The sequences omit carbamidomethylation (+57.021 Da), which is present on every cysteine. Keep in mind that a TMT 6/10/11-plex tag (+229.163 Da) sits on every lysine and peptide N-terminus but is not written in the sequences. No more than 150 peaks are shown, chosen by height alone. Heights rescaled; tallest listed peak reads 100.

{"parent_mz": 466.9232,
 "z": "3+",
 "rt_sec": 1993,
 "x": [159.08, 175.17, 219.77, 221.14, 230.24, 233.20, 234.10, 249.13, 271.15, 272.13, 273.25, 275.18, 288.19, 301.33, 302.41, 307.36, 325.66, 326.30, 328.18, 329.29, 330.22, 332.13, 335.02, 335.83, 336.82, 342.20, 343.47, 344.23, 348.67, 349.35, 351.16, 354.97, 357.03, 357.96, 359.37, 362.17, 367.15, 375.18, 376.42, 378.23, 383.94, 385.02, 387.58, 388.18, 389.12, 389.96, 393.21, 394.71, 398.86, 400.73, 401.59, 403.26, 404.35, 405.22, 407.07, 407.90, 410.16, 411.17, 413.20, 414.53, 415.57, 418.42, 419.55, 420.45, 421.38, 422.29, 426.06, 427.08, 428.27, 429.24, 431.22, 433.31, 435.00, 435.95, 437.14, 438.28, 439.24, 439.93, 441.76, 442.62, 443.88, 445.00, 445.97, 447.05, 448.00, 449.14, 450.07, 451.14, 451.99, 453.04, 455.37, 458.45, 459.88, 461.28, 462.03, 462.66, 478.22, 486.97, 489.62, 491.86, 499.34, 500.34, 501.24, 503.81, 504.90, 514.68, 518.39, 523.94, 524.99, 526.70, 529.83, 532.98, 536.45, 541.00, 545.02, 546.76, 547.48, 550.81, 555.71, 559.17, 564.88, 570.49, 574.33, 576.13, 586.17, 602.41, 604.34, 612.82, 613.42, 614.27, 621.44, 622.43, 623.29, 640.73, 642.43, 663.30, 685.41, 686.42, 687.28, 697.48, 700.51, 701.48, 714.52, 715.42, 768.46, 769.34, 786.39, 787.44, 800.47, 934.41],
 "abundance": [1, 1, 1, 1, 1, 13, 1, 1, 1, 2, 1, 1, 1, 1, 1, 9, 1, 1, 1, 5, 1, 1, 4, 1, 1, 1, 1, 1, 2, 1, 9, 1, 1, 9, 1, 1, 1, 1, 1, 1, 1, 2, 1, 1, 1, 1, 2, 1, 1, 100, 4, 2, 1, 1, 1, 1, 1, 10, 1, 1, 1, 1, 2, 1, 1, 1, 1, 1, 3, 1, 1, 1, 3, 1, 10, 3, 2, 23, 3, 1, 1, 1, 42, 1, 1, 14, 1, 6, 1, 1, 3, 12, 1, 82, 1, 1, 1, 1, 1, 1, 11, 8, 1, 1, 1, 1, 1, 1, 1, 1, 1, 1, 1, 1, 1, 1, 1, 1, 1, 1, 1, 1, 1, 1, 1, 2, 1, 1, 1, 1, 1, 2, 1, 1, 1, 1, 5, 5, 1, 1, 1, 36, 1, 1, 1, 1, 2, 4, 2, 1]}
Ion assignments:
* 272.13 = y2
* 307.36 = b3++
* 329.29 = b1
* 348.67 = b4-H2O++
* 357.96 = b4++
* 441.76 = b5-H2O++
* 451.14 = b5++
* 458.45 = y7-H2O++
* 461.28 = prec-H2O+++
* 499.34 = y4
* 685.41 = y5
Candidate peptides:
  VHM[Oxidation]TWVQPR | 98%
Modifications: oxidation on M3
Molecular formula: C60[13C]4H100N17[15N]O15S
Error: +2.6 ppm
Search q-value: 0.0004
Organism: Homo sapiens
Precursor neutral mass: 1397.748 Da
Stretches of unproven order: H2-M3, V6-Q7, P8-R9

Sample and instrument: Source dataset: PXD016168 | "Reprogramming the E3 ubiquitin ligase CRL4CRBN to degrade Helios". Species sampled: Homo sapiens. Protease: trypsin. Note that the data were acquired on Orbitrap Fusion Lumos with CID fragmentation. Low-resolution MS/MS; allow 0.5 m/z on fragment masses.